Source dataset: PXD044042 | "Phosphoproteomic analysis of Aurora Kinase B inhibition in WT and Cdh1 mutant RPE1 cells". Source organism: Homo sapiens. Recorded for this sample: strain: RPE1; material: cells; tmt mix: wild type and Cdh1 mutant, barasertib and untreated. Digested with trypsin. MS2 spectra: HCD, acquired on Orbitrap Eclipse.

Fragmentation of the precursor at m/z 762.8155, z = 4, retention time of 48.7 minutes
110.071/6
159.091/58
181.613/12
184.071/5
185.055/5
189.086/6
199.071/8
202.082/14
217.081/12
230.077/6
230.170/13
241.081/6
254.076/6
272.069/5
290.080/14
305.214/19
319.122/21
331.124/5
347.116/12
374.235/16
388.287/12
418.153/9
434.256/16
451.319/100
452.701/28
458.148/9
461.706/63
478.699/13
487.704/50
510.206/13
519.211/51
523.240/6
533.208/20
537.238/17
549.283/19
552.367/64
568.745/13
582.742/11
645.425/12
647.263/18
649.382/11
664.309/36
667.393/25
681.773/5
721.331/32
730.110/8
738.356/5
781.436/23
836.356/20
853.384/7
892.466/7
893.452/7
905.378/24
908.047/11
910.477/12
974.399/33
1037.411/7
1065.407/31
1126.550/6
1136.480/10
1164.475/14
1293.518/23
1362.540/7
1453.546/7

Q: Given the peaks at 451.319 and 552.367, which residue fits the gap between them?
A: They sit 101.048 apart, and that matches threonine (T) (residue mass 101.048).

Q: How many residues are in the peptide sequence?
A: The peptide is 20 residues long.

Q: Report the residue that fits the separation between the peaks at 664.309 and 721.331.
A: With a residue mass of 57.021, glycine (G) matches the gap of 57.022.

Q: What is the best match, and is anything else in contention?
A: {"(tmtpro)-EDDGDS(ph)C(cam)VEC(cam)WANSEENDTK(tmtpro)": "99%"}

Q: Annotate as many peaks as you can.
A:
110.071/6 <?>
159.091/58 <imm(W)>
181.613/12 <?>
184.071/5 <int. NS-H2O>
185.055/5 <?>
189.086/6 <int. SE-CO>
199.071/8 <int. SE-H2O>
202.082/14 <int. NS>
217.081/12 <int. SE>
230.077/6 <int. ND>
230.170/13 <?>
241.081/6 <?>
254.076/6 <?>
272.069/5 <int. EC(cam)-H2O>
290.080/14 <int. EC(cam)>
305.214/19 <whole tag>
319.122/21 <int. C(cam)W-CO>
331.124/5 <int. NSE>
347.116/12 <int. C(cam)W>
374.235/16 <?>
388.287/12 <?>
418.153/9 <int. C(cam)WA>
434.256/16 <b1>
451.319/100 <y1>
452.701/28 <?>
458.148/9 <?>
461.706/63 <?>
478.699/13 <?>
487.704/50 <?>
510.206/13 <?>
519.211/51 <?>
523.240/6 <?>
533.208/20 <?>
537.238/17 <?>
549.283/19 <b2>
552.367/64 <y2>
568.745/13 <?>
582.742/11 <?>
645.425/12 <?>
647.263/18 <?>
649.382/11 <y3-H2O>
664.309/36 <b3>
667.393/25 <y3>
681.773/5 <?>
721.331/32 <b4>
730.110/8 <?>
738.356/5 <?>
781.436/23 <y4>
836.356/20 <b5>
853.384/7 <?>
892.466/7 <y5-H2O>
893.452/7 <y5-NH3>
905.378/24 <b6-H3PO4>
908.047/11 <?>
910.477/12 <y5>
974.399/33 <?>
1037.411/7 <?>
1065.407/31 <b7-H3PO4>
1126.550/6 <y7>
1136.480/10 <?>
1164.475/14 <?>
1293.518/23 <b9-H3PO4>
1362.540/7 <?>
1453.546/7 <b10-H3PO4>

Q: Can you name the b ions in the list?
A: b1, b2, b3, b4 and b5.

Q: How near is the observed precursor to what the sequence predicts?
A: The error is +1.1 ppm, given a calculated m/z of 762.8146.

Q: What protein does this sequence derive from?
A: Gametogenetin-binding protein 2 (GGNBP2, Q9H3C7), residues 510 to 529.

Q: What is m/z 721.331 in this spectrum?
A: That's b4 at m/z 721.331, in other words the first 4 residues (EDDG), charge 1+.